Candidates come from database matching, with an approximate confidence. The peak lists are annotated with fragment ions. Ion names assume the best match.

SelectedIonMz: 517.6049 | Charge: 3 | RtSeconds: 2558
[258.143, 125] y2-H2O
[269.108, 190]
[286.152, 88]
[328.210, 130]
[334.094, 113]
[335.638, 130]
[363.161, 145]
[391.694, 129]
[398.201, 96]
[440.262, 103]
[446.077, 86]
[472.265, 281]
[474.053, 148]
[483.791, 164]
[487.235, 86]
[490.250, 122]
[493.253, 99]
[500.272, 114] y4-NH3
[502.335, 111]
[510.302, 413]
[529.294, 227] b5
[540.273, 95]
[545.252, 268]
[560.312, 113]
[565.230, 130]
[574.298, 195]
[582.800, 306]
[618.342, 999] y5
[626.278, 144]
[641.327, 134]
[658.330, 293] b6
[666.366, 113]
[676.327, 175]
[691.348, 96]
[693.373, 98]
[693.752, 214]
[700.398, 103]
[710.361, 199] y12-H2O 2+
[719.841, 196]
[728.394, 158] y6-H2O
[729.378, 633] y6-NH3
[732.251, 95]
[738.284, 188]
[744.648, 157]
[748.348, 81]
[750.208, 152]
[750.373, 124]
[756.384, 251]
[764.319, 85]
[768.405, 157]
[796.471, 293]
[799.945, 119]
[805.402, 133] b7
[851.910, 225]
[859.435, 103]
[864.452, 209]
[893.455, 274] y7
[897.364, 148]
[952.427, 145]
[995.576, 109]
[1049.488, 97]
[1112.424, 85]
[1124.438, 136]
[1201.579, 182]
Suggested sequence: LKESAEFQTQLEK
How sure: 0.90
Modified residues: none
Chemical formula: C68H111N17O24
Explained intensity: 28%
Bond coverage: 4 of 12
Residues whose order the peaks leave open: L1-A5, T9-K13

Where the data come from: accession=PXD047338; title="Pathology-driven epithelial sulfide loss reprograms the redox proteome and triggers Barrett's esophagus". Derived from Homo sapiens. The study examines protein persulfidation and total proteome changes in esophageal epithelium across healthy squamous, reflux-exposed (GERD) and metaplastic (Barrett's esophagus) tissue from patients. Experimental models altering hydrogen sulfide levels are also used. Conditions of this sample: material: esophageal biopsy. Digested with trypsin. The instrument used was timsTOF Pro 2.